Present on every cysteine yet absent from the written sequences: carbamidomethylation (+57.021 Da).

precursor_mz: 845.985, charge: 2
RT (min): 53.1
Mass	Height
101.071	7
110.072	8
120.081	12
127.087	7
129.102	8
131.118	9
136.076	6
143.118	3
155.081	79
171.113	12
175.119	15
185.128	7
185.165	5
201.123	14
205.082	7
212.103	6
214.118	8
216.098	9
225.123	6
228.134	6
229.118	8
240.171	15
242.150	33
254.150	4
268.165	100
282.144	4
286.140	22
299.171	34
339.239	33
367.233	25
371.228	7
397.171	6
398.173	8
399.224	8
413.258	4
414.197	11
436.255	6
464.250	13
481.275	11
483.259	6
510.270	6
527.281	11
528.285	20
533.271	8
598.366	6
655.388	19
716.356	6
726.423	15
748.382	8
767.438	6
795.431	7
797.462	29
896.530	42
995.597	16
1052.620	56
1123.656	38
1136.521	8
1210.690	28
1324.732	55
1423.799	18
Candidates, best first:
1) PGLVNSAGVVAAGPINVR (99%)
Calculated monoisotopic mass: 1689.9526 Da
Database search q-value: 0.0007
Protein match: Uncharacterized protein (Synpcc7942_1661, Q31MM8)
Residues whose order the peaks leave open: P1-G2, P14-V17
Annotated peaks: 175.119 -> y1 | 598.366 -> y5 | 655.388 -> y6 | 726.423 -> y7 | 797.462 -> y8 | 896.530 -> y9 | 995.597 -> y10 | 1052.620 -> y11 | 1123.656 -> y12 | 1210.690 -> y13 | 1324.732 -> y14 | 1423.799 -> y15 | 155.081 -> b2 | 268.165 -> b3 | 367.233 -> b4 | 481.275 -> b5 | 795.431 -> b9 | 464.250 -> b5-NH3 | 127.087 -> a2 | 240.171 -> a3 | 339.239 -> a4 | 767.438 -> a9 | 143.118 -> GL-CO internal | 171.113 -> GL internal | 214.118 -> VN internal | 216.098 -> SAG internal | 228.134 -> IN internal | 242.150 -> VAA internal | 299.171 -> VAAG internal

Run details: The sample material stems from Synechococcus elongatus PCC 7942 = FACHB-805. Conditions of this sample: strain: PCC 7942; material: isolated thylakoid membranes; genotype: wild type; medium: BG11; treatment: growth light (40 µmol photons m-2 s-1); time: 14 days. Peptides were produced with trypsin as the protease. MS used: Q Exactive.